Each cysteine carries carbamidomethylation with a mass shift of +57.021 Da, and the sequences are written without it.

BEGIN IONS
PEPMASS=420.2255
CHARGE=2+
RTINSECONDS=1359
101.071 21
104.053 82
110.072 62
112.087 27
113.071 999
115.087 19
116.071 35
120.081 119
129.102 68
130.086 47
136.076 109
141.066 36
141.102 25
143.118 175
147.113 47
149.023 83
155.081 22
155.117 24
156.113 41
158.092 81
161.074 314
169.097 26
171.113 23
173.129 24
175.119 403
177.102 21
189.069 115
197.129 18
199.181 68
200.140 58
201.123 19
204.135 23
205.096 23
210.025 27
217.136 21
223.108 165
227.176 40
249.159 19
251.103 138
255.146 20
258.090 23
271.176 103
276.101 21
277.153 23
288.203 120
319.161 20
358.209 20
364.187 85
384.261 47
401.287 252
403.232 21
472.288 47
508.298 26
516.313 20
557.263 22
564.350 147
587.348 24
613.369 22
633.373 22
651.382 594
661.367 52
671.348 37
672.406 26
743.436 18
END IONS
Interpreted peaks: imm(M) (104.053) | imm(R-NH3) (112.087) | imm(Y) (136.076) | y1-NH3 (158.092) | a2 (161.074) | y1 (175.119) | b2 (189.069) | LI-CO internal (199.181) | SY-CO internal (223.108) | LI internal (227.176) | YL-CO internal (249.159) | SY internal (251.103) | b3-H2O (258.090) | y2-NH3 (271.176) | b3 (276.101) | YL internal (277.153) | y2 (288.203) | SYL internal (364.187) | y3-NH3 (384.261) | y3 (401.287) | y4 (564.350) | y5-H2O (633.373) | y5 (651.382)
Peptide call: GMSYLIR (prob. 0.99)
Modifications: none; Molecular formula: C37H62N10O10S; Error: -0.8 ppm; Intensity explained: 55%

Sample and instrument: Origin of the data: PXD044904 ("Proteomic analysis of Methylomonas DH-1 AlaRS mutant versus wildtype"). Species sampled: Methylomonas sp. The study asks why a single-point mutation (L219M) in alanyl-tRNA synthetase raises lactate tolerance in the methanotroph Methylomonas sp. DH-1. Whole-cell proteomes of strains carrying wild-type AlaRS or AlaRS L219M were compared under normal growth and lactate stress. The sample: strain: DH-1; material: cells; medium: nitrate mineral salts medium with 20% methane. For digestion, trypsin was used. Tandem mass spectra were obtained on Q Exactive Plus by means of HCD fragmentation.